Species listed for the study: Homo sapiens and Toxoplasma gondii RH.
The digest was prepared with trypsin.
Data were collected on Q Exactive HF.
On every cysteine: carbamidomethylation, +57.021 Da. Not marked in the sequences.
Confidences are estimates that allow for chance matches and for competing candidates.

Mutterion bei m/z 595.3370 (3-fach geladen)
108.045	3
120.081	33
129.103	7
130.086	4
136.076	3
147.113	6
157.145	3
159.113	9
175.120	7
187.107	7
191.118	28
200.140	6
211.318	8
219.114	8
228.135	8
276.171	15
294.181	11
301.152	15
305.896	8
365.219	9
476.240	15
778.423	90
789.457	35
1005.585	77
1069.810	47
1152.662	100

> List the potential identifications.
AFSVNIFKVWVQAFK 0.99

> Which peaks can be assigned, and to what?
120.08 is immonium F, 129.10 is y1-H2O, 130.09 is y1-NH3, 147.11 is y1, 159.11 is int SV-CO, 187.11 is int SV, 191.12 is a2, 200.14 is int NI-CO, 219.11 is b2, 228.14 is int NI, 276.17 is y2-H2O, 294.18 is y2, 301.15 is int SVN, 365.22 is y3, 778.42 is y6, 1005.59 is y8, 1152.66 is y9